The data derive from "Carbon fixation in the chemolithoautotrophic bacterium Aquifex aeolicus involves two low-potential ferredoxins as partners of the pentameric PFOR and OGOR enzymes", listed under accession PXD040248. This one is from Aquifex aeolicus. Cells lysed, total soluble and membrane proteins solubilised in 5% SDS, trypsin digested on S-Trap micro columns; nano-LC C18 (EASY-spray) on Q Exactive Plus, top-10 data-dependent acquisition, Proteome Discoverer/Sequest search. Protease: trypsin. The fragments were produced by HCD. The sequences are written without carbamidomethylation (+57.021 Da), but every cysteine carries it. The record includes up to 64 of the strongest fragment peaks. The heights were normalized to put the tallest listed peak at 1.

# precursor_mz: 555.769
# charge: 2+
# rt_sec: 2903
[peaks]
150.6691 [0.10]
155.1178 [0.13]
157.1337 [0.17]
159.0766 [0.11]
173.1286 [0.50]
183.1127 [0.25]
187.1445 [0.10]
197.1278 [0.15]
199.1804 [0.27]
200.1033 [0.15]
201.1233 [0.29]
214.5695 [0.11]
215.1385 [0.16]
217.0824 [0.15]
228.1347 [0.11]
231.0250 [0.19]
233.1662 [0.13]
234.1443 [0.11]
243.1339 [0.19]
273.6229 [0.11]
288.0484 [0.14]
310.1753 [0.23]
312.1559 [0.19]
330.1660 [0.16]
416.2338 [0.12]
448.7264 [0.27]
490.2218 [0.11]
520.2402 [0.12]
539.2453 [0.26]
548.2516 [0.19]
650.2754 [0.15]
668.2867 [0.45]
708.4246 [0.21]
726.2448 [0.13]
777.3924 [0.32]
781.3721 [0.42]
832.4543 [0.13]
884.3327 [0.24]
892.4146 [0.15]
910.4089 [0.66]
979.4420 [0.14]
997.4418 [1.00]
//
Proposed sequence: LSEIENDYK [near certain]
Formula: C48H75N11O19
Calculated monoisotopic mass: 1109.5241 Da
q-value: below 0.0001
Source protein: Glutamate synthase [NADPH] large chain (gltB, O67512)
Residues the ladder does not order: N6-D7, Y8-K9
Identified fragments: y2 310.1753 | y4 539.2453 | y5 668.2867 | y6 781.3721 | y7 910.4089 | y8 997.4418 | b2 201.1233 | b3 330.1660 | y5-H2O 650.2754 | y8-H2O 979.4420 | y8-H2O 2+ 490.2218 | b2-H2O 183.1127 | b3-H2O 312.1559 | a2 173.1286 | int EI-CO 215.1385 | int SE 217.0824 | int EI 243.1339